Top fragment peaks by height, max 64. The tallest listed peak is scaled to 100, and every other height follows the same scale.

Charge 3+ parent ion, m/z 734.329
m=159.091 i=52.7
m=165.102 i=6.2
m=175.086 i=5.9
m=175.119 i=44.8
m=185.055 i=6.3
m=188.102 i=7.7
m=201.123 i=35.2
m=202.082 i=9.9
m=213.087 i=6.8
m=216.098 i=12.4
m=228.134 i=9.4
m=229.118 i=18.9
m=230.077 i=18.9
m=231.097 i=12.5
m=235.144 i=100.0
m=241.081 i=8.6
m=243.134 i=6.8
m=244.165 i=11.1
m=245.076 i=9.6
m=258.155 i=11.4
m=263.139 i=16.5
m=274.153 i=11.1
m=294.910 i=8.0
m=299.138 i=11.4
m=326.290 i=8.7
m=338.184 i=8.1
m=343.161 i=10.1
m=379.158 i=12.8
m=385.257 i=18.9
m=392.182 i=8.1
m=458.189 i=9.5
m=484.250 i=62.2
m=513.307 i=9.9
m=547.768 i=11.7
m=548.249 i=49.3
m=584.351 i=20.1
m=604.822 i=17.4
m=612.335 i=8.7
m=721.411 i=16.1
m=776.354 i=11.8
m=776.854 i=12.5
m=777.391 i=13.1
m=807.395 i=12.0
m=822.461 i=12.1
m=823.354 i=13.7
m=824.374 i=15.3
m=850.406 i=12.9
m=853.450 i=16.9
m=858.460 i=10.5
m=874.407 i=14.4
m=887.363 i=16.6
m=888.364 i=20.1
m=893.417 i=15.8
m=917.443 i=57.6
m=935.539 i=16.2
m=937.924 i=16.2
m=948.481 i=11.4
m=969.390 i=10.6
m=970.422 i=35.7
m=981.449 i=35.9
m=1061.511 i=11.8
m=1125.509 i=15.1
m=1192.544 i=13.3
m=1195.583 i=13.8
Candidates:
1. DNWSSNSDSGSELTHAQPIR | 0.90
Modified residues: none; Calculated monoisotopic mass: 2199.9781 Da; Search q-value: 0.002; Protein: TRIM56 (MEDL_13059, A0A8S3QTT6); Neutral mass: 2199.965 Da; Stretches of unproven order: D1-N2, S4-S9, G10-E12, P18-I19
Matched peaks:
m=159.091 i=52.7 <imm(W)>
m=165.102 i=6.2 <none>
m=175.086 i=5.9 <none>
m=175.119 i=44.8 <y1>
m=185.055 i=6.3 <none>
m=188.102 i=7.7 <none>
m=201.123 i=35.2 <none>
m=202.082 i=9.9 <a2>
m=213.087 i=6.8 <none>
m=216.098 i=12.4 <none>
m=228.134 i=9.4 <none>
m=229.118 i=18.9 <none>
m=230.077 i=18.9 <b2>
m=231.097 i=12.5 <none>
m=235.144 i=100.0 <none>
m=241.081 i=8.6 <none>
m=243.134 i=6.8 <none>
m=244.165 i=11.1 <none>
m=245.076 i=9.6 <none>
m=258.155 i=11.4 <none>
m=263.139 i=16.5 <none>
m=274.153 i=11.1 <none>
m=294.910 i=8.0 <none>
m=299.138 i=11.4 <none>
m=326.290 i=8.7 <none>
m=338.184 i=8.1 <none>
m=343.161 i=10.1 <none>
m=379.158 i=12.8 <none>
m=385.257 i=18.9 <y3>
m=392.182 i=8.1 <none>
m=458.189 i=9.5 <none>
m=484.250 i=62.2 <none>
m=513.307 i=9.9 <y4>
m=547.768 i=11.7 <none>
m=548.249 i=49.3 <none>
m=584.351 i=20.1 <y5>
m=604.822 i=17.4 <y11^2>
m=612.335 i=8.7 <none>
m=721.411 i=16.1 <y6>
m=776.354 i=11.8 <none>
m=776.854 i=12.5 <none>
m=777.391 i=13.1 <none>
m=807.395 i=12.0 <none>
m=822.461 i=12.1 <y7>
m=823.354 i=13.7 <none>
m=824.374 i=15.3 <none>
m=850.406 i=12.9 <none>
m=853.450 i=16.9 <none>
m=858.460 i=10.5 <none>
m=874.407 i=14.4 <none>
m=887.363 i=16.6 <none>
m=888.364 i=20.1 <none>
m=893.417 i=15.8 <y17^2>
m=917.443 i=57.6 <none>
m=935.539 i=16.2 <y8>
m=937.924 i=16.2 <none>
m=948.481 i=11.4 <none>
m=969.390 i=10.6 <none>
m=970.422 i=35.7 <none>
m=981.449 i=35.9 <none>
m=1061.511 i=11.8 <none>
m=1125.509 i=15.1 <none>
m=1192.544 i=13.3 <none>
m=1195.583 i=13.8 <none>

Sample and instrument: The specimen is from Mytilus edulis. Conditions of this sample: material: digestive gland mitochondria; extract: phosphoprotein enrichment; treatment: normoxic control. Digest: trypsin. Spectrometer: Q Exactive.